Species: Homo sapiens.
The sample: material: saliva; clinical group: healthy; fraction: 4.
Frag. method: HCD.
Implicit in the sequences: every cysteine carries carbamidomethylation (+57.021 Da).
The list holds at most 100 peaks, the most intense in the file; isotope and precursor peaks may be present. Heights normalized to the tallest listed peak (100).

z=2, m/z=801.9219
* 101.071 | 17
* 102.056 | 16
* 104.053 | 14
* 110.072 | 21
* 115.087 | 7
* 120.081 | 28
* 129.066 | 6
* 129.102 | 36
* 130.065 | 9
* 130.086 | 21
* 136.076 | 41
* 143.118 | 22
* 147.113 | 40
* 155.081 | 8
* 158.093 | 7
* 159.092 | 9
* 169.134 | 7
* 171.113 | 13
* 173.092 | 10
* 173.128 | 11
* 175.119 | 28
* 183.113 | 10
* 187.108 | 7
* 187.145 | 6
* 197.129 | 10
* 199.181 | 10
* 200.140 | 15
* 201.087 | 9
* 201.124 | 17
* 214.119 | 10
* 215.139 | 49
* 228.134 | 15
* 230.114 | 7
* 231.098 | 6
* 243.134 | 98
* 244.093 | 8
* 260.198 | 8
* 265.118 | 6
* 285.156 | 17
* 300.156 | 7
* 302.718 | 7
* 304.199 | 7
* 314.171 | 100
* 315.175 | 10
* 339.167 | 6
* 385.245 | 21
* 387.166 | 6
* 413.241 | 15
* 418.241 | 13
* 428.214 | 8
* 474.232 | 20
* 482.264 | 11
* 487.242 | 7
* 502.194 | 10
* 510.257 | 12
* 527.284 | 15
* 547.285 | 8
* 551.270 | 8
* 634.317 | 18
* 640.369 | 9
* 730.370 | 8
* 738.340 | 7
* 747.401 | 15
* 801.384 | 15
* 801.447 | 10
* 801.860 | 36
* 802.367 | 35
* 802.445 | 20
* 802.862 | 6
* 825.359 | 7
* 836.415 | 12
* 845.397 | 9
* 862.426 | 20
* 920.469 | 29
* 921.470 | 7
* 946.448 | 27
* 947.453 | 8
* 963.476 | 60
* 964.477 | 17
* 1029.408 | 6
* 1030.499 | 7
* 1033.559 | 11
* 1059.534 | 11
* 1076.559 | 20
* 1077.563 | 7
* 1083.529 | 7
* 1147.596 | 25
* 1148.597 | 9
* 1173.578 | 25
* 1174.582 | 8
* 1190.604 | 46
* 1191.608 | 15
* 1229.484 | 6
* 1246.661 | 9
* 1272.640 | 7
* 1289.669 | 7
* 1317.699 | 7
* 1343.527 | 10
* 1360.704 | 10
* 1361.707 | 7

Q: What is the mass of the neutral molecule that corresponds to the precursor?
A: Multiplying (m/z − 1.00728) by 2 gives a neutral mass of 1601.829 Da.

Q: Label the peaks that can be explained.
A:
| m/z | ion |
|---|---|
| 147.11 | y1 |
| 418.24 | y3 |
| 547.29 | y4 |
| 634.32 | y5 |
| 747.40 | y6 |
| 862.43 | y7 |
| 963.48 | y8 |
| 1076.56 | y9 |
| 1190.60 | y10 |
| 1289.67 | y11 |
| 1360.70 | y12 |
| 243.13 | b2 |
| 314.17 | b3 |
| 413.24 | b4 |
| 527.28 | b5 |
| 640.37 | b6 |
| 129.10 | y1-18 |
| 130.09 | y1-17 |
| 730.37 | y6-17 |
| 845.40 | y7-17 |
| 946.45 | y8-17 |
| 1059.53 | y9-17 |
| 1173.58 | y10-17 |
| 1272.64 | y11-17 |
| 510.26 | b5-17 |
| 215.14 | a2 |
| 385.25 | a4 |
| 143.12 | internal AV-28 |
| 171.11 | internal AV |
| 173.09 | internal EA-28 |
| 173.13 | internal LS-28 |
| 183.11 | internal LS-18 |
| 200.14 | internal NI-28 |
| 201.09 | internal EA |
| 201.12 | internal LS |
| 214.12 | internal VN |
| 228.13 | internal NI |
| 285.16 | internal AVN |
| 300.16 | internal EAV |
| 102.06 | imm E |
| 315.18 | b3 13C |
| 947.45 | y8-17 13C |
| 964.48 | y8 13C |
| 1077.56 | y9 13C |
| 1174.58 | y10-17 13C |
| 1191.61 | y10 13C |
| 1361.71 | y12 13C |

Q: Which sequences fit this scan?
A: LEAVNITDLSEN(+0.98)RK, near certain, 98%

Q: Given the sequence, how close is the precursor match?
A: The theoretical m/z is 801.9203, which gives an error of +2.0 ppm.

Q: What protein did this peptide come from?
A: Interleukin-1 receptor antagonist protein (IL1RN, P18510), residues 105 to 118.

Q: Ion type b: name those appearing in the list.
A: b2, b3, b4, b5 and b6.